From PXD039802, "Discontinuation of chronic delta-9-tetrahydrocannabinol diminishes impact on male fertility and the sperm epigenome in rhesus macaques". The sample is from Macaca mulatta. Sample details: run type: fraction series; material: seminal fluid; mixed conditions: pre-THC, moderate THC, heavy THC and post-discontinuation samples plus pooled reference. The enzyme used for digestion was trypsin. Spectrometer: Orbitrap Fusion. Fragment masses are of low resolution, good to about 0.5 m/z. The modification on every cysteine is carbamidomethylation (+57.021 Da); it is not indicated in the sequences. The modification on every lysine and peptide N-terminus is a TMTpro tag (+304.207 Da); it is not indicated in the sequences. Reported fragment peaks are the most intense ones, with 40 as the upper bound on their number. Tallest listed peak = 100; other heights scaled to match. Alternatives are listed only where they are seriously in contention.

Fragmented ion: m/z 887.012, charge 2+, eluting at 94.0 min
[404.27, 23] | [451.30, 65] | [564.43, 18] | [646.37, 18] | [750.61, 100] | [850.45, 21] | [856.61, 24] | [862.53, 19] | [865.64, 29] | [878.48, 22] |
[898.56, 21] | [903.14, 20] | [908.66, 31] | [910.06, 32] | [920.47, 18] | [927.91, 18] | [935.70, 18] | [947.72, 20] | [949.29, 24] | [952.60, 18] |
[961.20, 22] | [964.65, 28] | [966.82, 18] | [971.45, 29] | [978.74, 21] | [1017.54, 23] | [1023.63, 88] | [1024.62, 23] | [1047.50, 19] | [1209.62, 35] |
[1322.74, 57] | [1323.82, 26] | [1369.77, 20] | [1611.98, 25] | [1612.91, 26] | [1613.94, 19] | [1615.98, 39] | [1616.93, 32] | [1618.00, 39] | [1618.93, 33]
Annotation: y1 (451.30) | y2 (564.43) | y3 (750.61) | y4 (865.64) | y5 (964.65) | y8 (1369.77) | b1 (404.27) | b3 (646.37) | b5 (908.66) | b6 (1023.63) | b7 (1209.62) | b8 (1322.74) | y5-NH3 (947.72) | b6 iso1 (1024.62) | b8 iso1 (1323.82)
Leading candidate: VQNYVDWIK, probability 99%
Mods: only the fixed ones; Formula: C71[13C]14H131N15[15N]4O21; Calculated monoisotopic mass: 1772.0118 Da; Cleavages seen: 7 of 8; Measured neutral mass: 1772.009 Da